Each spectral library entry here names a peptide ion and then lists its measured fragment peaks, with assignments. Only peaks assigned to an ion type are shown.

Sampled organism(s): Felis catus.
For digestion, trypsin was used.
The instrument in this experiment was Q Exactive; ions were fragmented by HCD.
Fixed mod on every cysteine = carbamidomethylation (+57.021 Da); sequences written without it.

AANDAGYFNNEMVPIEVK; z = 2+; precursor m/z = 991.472
115.087 <20> [a(2)]
120.081 <41> [immonium F]
129.102 <49> [y(1)-H2O]
130.086 <22> [y(1)-NH3]
136.076 <67> [immonium Y]
143.082 <56> [b(2)]
147.113 <62> [y(1)]
183.149 <68> [int. PI-CO]
211.144 <62> [int. PI]
230.078 <95> [int. ND]
244.094 <19> [int. NE]
246.180 <104> [y(2)]
257.125 <38> [b(3)]
301.114 <75> [int. AND]
340.187 <213> [int. PIE]
355.125 <72> [b(4)-NH3]
357.212 <95> [y(3)-H2O]
358.135 <20> [int. NNE]
372.151 <113> [b(4)]
375.225 <91> [y(3)]
439.255 <140> [int. VPIE]
443.191 <48> [b(5)]
483.186 <41> [b(6)-NH3]
488.311 <18> [y(4)]
500.209 <19> [b(6)]
585.361 <999> [y(5)]
646.247 <49> [b(7)-NH3]
663.274 <44> [b(7)]
684.427 <87> [y(6)]
815.475 <22> [y(7)]
982.966 <17> [precursor-NH3 2+]
1058.566 <21> [y(9)]
1172.604 <97> [y(10)]
1319.666 <135> [y(11)]
1482.737 <21> [y(12)]
1539.746 <65> [y(13)]
Match confidence: very high, 99%

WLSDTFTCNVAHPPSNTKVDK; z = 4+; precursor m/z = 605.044
110.072 <355> [immonium H]
120.081 <988> [immonium F]
129.102 <980> [y(1)-H2O]
130.087 <136> [y(1)-NH3]
133.043 <233> [immonium C(cam)]
147.113 <288> [y(1)]
159.092 <702> [immonium W]
173.129 <235> [int. LS-CO]
201.123 <213> [int. LS]
203.066 <175> [int. SD]
209.103 <162> [int. AH]
221.128 <257> [int. TF-CO]
249.123 <125> [int. TF]
262.139 <142> [y(2)]
272.176 <999> [a(2)]
286.102 <163> [int. SDT-H2O]
300.171 <200> [b(2)]
304.113 <181> [int. SDT]
361.208 <135> [y(3)]
484.267 <92> [y(9)-H2O 2+]
493.269 <402> [y(9) 2+]
646.849 <101> [y(12) 2+]
703.872 <201> [y(13) 2+]
750.346 <118> [b(6)]
783.890 <353> [y(14) 2+]
834.411 <425> [y(15) 2+]
888.480 <127> [y(8)]
907.951 <99> [y(16) 2+]
908.445 <147> [y(16) 2+ isotope]
985.531 <662> [y(9)]
1122.586 <92> [y(10)]
Match confidence: very high, 99%

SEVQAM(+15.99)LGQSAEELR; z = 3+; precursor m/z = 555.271
101.071 <227> [immonium Q]
102.055 <75> [immonium E]
131.082 <105> [int. SA-CO]
159.076 <75> [int. SA]
173.092 <57> [int. AE-CO]
175.119 <292> [y(1)]
186.087 <117> [int. GQ]
189.087 <727> [a(2)]
200.103 <58> [int. QA]
201.088 <72> [int. AE]
217.082 <999> [b(2)]
219.080 <159> [int. AM(+15.99)]
228.135 <193> [int. VQ]
233.132 <81> [int. M(+15.99)L-CO]
261.126 <79> [int. M(+15.99)L]
271.176 <72> [y(2)-NH3]
288.203 <396> [y(2)]
299.171 <169> [int. VQA]
316.150 <181> [b(3)]
347.138 <91> [int. QAM(+15.99)]
407.706 <84> [y(7)-H2O 2+]
417.247 <229> [y(3)]
444.209 <65> [b(4)]
446.207 <93> [int. VQAM(+15.99)]
497.234 <77> [b(5)-H2O]
515.247 <248> [b(5)]
546.288 <474> [y(4)]
617.327 <473> [y(5)]
644.268 <98> [b(6)-H2O]
662.283 <218> [b(6)]
665.821 <86> [y(12)-H2O 2+]
686.345 <67> [y(6)-H2O]
704.358 <986> [y(6)]
814.399 <83> [y(7)-H2O]
815.387 <145> [y(7)-NH3]
832.411 <282> [y(7)]
871.425 <88> [y(8)-H2O]
872.417 <193> [y(8)-NH3]
889.436 <380> [y(8)]
985.498 <58> [y(9)-NH3]
1002.516 <182> [y(9)]
Match confidence: very high, 99%

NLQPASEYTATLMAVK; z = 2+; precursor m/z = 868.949
101.071 <753> [immonium Q]
129.102 <92> [y(1)-H2O]
130.086 <31> [y(1)-NH3]
136.076 <69> [immonium Y]
141.102 <111> [int. PA-CO]
147.113 <105> [y(1)]
169.097 <76> [int. PA]
200.139 <999> [a(2)]
228.134 <524> [b(2)]
242.150 <71> [int. LQ]
246.182 <60> [y(2)]
256.128 <65> [int. PAS]
297.155 <93> [int. QPA]
317.218 <86> [y(3)]
338.182 <101> [b(3)-H2O]
339.166 <262> [b(3)-NH3]
356.192 <735> [b(3)]
385.171 <59> [int. PASE]
448.261 <92> [y(4)]
548.234 <62> [int. PASEY]
561.346 <34> [y(5)]
662.391 <86> [y(6)]
682.346 <31> [y(13)-H2O 2+]
691.354 <94> [y(13) 2+]
733.427 <116> [y(7)]
746.381 <198> [y(14)-H2O 2+]
834.482 <134> [y(8)]
997.541 <196> [y(9)]
1126.577 <90> [y(10)]
1213.622 <150> [y(11)]
1284.635 <69> [y(12)]
1381.704 <977> [y(13)]
1509.773 <53> [y(14)]
Match confidence: very high, 99%

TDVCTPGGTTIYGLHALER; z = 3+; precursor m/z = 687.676
110.072 <122> [immonium H]
133.043 <175> [immonium C(cam)]
136.076 <256> [immonium Y]
155.082 <76> [int. PG]
175.119 <257> [y(1)]
189.087 <197> [a(2)]
212.103 <111> [int. PGG]
217.082 <923> [b(2)]
234.090 <149> [int. CT-CO]
260.106 <151> [int. VC]
262.085 <149> [int. CT]
304.161 <77> [y(2)]
316.150 <373> [b(3)]
361.152 <84> [int. VCT]
414.197 <95> [int. PGGTT]
417.247 <98> [y(3)]
476.181 <86> [b(4)]
479.759 <87> [y(8) 2+]
488.283 <236> [y(4)]
527.284 <76> [int. PGGTTI]
625.342 <330> [y(5)]
665.862 <72> [y(12) 2+]
694.370 <144> [y(13) 2+]
733.891 <139> [y(14)-H2O 2+]
738.424 <76> [y(6)]
742.896 <999> [y(14) 2+]
784.412 <78> [y(15)-H2O 2+]
793.420 <232> [y(15) 2+]
795.446 <536> [y(7)]
958.509 <856> [y(8)]
1071.593 <196> [y(9)]
1172.643 <193> [y(10)]
1387.737 <97> [y(13)]
1484.782 <91> [y(14)]
Match confidence: very high, 99%

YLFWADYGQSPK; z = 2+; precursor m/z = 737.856
120.081 <593> [immonium F]
129.102 <103> [y(1)-H2O]
130.086 <37> [y(1)-NH3]
136.076 <809> [immonium Y]
147.113 <71> [y(1)]
159.092 <205> [immonium W]
185.092 <17> [int. SP]
226.155 <40> [y(2)-H2O]
244.165 <185> [y(2)]
249.160 <999> [a(2)]
277.155 <768> [b(2)]
306.160 <186> [int. FW-CO]
331.198 <169> [y(3)]
334.155 <186> [int. FW]
349.151 <17> [int. YGQ]
405.191 <22> [int. FWA]
424.222 <120> [b(3)]
516.278 <144> [y(5)]
517.735 <37> [y(9)-NH3 2+]
526.249 <20> [y(9) 2+]
610.299 <21> [b(4)]
661.327 <17> [y(6)-H2O]
679.341 <287> [y(6)]
794.369 <249> [y(7)]
865.405 <622> [y(8)]
1034.462 <19> [y(9)-NH3]
1051.482 <345> [y(9)]
1198.553 <294> [y(10)]
1311.644 <17> [y(11)]
Match confidence: very high, 99%